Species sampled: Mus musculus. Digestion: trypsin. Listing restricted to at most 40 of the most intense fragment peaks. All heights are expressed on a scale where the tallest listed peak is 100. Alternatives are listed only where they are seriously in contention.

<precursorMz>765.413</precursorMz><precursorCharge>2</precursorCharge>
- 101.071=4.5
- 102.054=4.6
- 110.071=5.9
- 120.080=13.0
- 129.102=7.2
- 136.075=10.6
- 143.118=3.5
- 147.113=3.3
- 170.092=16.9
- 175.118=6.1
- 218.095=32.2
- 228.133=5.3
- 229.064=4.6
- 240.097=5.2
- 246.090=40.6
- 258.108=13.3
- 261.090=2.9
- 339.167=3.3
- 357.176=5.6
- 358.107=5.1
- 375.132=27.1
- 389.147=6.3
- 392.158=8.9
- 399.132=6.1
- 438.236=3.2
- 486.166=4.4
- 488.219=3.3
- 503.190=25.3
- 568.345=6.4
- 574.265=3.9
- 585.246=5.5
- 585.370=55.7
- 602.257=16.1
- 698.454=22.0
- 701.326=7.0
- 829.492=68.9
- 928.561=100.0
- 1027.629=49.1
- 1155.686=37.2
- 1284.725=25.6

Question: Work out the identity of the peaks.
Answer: 175.118 y1+ +R, 585.370 y5+, 698.454 y6+ +I, 829.492 y7+ +M, 928.561 y8+ +V, 1027.629 y9+ +V, 1155.686 y10+ +Q, 1284.725 y11+ +E, 246.090 b2+ +NM, 375.132 b3+ +E, 503.190 b4+ +Q, 602.257 b5+ +V, 701.326 b6+ +V, 568.345 y5-NH3+, 229.064 b2-NH3+, 358.107 b3-NH3+, 486.166 b4-NH3+, 218.095 a2+, 574.265 a5+, 228.133 int QV, 240.097 int EQ-H2O, 258.108 int EQ, 261.090 int ME, 339.167 int EQV-H2O, 357.176 int EQV, 389.147 int MEQ, 488.219 int MEQV, 101.071 Q immonium, 102.054 E immonium

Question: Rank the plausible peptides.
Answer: NMEQVVMIPSLLR [99%]